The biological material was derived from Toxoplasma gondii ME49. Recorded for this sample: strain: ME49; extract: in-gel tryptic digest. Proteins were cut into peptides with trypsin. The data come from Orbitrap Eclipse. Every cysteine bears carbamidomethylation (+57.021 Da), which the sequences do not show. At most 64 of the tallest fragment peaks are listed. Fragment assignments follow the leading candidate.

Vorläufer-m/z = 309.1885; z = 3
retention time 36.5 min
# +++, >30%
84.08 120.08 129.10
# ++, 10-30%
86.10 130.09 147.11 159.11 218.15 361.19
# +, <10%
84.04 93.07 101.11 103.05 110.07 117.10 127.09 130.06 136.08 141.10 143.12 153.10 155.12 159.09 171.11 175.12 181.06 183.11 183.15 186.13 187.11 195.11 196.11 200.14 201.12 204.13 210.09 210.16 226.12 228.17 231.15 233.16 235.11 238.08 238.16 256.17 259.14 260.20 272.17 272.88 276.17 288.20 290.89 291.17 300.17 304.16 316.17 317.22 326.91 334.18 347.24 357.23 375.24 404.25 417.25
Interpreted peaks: 147.11 [y1], 218.15 [y2], 317.22 [y3], 159.11 [y3 2+], 404.25 [y4], 276.17 [b2], 375.24 [b3], 129.10 [y1-H2O], 130.09 [y1-NH3], 200.14 [y2-H2O], 201.12 [y2-NH3], 259.14 [b2-NH3], 357.23 [b3-H2O], 347.24 [a3], 143.12 [internal VA-CO], 171.11 [internal VA], 187.11 [internal SV], 228.17 [internal KV], 235.11 [internal FS], 84.08 [imm. K-NH3], 101.11 [imm. K], 120.08 [imm. F]
Proposed peptides:
  FKVFSVAK | high, 99%
Modified residues: none
Elemental formula: C46H72N10O10
Calculated mass: 924.5433 Da
Error: +0.4 ppm
Share of listed intensity explained: 70%
Protein: AP2 domain transcription factor AP2X-7 (AP2X7, S8GDK2)